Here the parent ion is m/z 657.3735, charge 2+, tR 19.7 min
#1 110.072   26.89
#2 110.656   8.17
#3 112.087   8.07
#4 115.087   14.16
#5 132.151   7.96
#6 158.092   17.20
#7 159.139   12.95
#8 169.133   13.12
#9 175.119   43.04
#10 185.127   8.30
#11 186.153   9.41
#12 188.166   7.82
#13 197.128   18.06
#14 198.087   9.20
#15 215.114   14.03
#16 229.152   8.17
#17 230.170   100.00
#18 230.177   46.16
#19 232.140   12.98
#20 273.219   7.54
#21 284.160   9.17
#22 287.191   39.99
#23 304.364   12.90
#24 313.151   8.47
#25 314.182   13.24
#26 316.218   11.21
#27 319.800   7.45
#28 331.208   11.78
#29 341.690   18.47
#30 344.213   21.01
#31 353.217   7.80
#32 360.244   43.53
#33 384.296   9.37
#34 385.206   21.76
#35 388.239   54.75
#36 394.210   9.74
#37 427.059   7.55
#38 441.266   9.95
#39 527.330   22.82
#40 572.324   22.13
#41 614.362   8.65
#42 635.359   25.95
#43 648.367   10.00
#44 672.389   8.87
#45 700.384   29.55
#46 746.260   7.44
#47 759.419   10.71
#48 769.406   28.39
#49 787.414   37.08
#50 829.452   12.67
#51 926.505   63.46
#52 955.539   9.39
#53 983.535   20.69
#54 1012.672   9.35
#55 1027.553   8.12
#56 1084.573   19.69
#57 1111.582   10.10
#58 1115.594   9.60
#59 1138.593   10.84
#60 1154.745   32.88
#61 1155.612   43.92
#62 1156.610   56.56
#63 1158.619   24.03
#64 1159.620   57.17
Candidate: (+229.16)-GTPSQSPVVGR (confident)
Formula: C53[13C]4H97N16[15N]O18
Theoretical neutral mass: 1312.7302 Da
Mass error: +1.7 ppm
Explained intensity: 52%
Backbone bonds with an ion: 9 of 10
Species: Homo sapiens
Assigned peaks:
#1 110.072   26.89 (n/a)
#2 110.656   8.17 (n/a)
#3 112.087   8.07 (imm R-NH3)
#4 115.087   14.16 (n/a)
#5 132.151   7.96 (n/a)
#6 158.092   17.20 (y1-NH3)
#7 159.139   12.95 (n/a)
#8 169.133   13.12 (n/a)
#9 175.119   43.04 (y1)
#10 185.127   8.30 (n/a)
#11 186.153   9.41 (n/a)
#12 188.166   7.82 (n/a)
#13 197.128   18.06 (n/a)
#14 198.087   9.20 (n/a)
#15 215.114   14.03 (y2-NH3)
#16 229.152   8.17 (n/a)
#17 230.170   100.00 (whole tag)
#18 230.177   46.16 (n/a)
#19 232.140   12.98 (y2)
#20 273.219   7.54 (n/a)
#21 284.160   9.17 (int SPV)
#22 287.191   39.99 (b1)
#23 304.364   12.90 (n/a)
#24 313.151   8.47 (int PSQ)
#25 314.182   13.24 (y3-NH3)
#26 316.218   11.21 (n/a)
#27 319.800   7.45 (n/a)
#28 331.208   11.78 (y3)
#29 341.690   18.47 (n/a)
#30 344.213   21.01 (n/a)
#31 353.217   7.80 (int PVVG)
#32 360.244   43.53 (a2)
#33 384.296   9.37 (n/a)
#34 385.206   21.76 (n/a)
#35 388.239   54.75 (b2)
#36 394.210   9.74 (n/a)
#37 427.059   7.55 (n/a)
#38 441.266   9.95 (n/a)
#39 527.330   22.82 (y5)
#40 572.324   22.13 (b4)
#41 614.362   8.65 (y6)
#42 635.359   25.95 (n/a)
#43 648.367   10.00 (parent-H2O²⁺)
#44 672.389   8.87 (a5)
#45 700.384   29.55 (b5)
#46 746.260   7.44 (n/a)
#47 759.419   10.71 (a6)
#48 769.406   28.39 (b6-H2O)
#49 787.414   37.08 (b6)
#50 829.452   12.67 (y8)
#51 926.505   63.46 (y9)
#52 955.539   9.39 (a8)
#53 983.535   20.69 (b8)
#54 1012.672   9.35 (n/a)
#55 1027.553   8.12 (y10)
#56 1084.573   19.69 (n/a)
#57 1111.582   10.10 (n/a)
#58 1115.594   9.60 (n/a)
#59 1138.593   10.84 (n/a)
#60 1154.745   32.88 (n/a)
#61 1155.612   43.92 (n/a)
#62 1156.610   56.56 (n/a)
#63 1158.619   24.03 (n/a)
#64 1159.620   57.17 (n/a)

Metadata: Sample: Homo sapiens. Sample details: run type: fraction series; material: cells; fraction: 7. The protease used was trypsin. MS instrument: Q Exactive HF | fragmentation: HCD.